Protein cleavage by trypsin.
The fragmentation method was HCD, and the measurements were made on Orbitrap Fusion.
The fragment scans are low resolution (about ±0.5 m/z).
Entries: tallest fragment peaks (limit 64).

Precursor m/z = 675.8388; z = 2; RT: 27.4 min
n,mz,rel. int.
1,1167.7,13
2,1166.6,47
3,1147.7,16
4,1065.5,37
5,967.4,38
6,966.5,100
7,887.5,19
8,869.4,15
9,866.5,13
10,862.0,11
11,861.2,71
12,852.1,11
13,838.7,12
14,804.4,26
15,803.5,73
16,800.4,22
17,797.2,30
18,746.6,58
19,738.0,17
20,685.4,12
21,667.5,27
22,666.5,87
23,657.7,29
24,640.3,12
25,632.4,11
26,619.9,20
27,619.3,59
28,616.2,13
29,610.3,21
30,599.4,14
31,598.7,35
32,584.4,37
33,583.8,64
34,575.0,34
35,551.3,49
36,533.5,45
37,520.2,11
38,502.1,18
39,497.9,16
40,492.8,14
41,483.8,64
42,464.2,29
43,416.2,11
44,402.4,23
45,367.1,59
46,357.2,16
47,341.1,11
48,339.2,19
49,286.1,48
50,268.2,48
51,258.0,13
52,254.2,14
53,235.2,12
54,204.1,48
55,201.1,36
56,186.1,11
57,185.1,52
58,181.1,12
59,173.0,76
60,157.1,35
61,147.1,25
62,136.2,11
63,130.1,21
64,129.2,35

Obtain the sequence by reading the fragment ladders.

Charge 2+ and m/z 675.8388 put the neutral mass of the precursor at 1349.663 Da.

y ions: C-terminus first, starting mass water plus a proton (19.018):
y1 147.1: +128.1 = K/Q
y2 204.1: +57.0 = G
y3 367.1: +163.0 = Y
y4 464.2: +97.1 = P
y5 551.3: +87.1 = S
y6 666.5: +115.2 = D
y7 803.5: +137.0 = H
y8 966.5: +163.0 = Y
y9 1065.5: +99.0 = V
y10 1166.6: +101.1 = T
MH+ minus the last y ion: 184.1 = possibly A + L/I, or P + S (order not shown)

The b series is read from the N-terminus and starts from a proton (1.007):
b2 185.1: +184.1 = possibly A + L/I, or P + S (order not shown)
b3 286.1: +101.0 = T
b ion 685.4: +399.3 = an open gap
b ion 800.4: +115.0 = D
b ion 887.5: +87.1 = S
b ion 1147.7: +260.2 = possibly E + M, or F + L/I, or L/I + M(+15.99), or P + Y (order not shown)
Difference between MH+ less water and the last b ion: 185.0 = possibly A + N, or G + K/Q (order not shown)

What the steps support is [184.1 Da]TVYHDSPYG(K/Q); they leave the rest open.

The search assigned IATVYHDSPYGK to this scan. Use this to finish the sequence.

Gap 184.1 -> IA (184.121)
The whole peptide comes to 1349.662 Da, against 1349.663 measured.

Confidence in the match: firm, 99%
Fragment ions: 129.2 y1-H2O; 136.2 imm. Y; 147.1 y1; 157.1 a2; 185.1 b2; 204.1 y2; 258.0 a3; 268.2 b3-H2O; 286.1 b3; 357.2 a4; 367.1 y3; 402.4 y7++; 464.2 y4; 483.8 y8++; 492.8 b9++; 533.5 y9++; 551.3 y5; 583.8 y10++; 619.3 y11++; 666.5 y6; 667.5 y6 iso1; 685.4 b6; 800.4 b7; 803.5 y7; 804.4 y7 iso1; 869.4 b8-H2O; 887.5 b8; 966.5 y8; 967.4 y8 iso1; 1065.5 y9; 1147.7 b10; 1166.6 y10; 1167.7 y10 iso1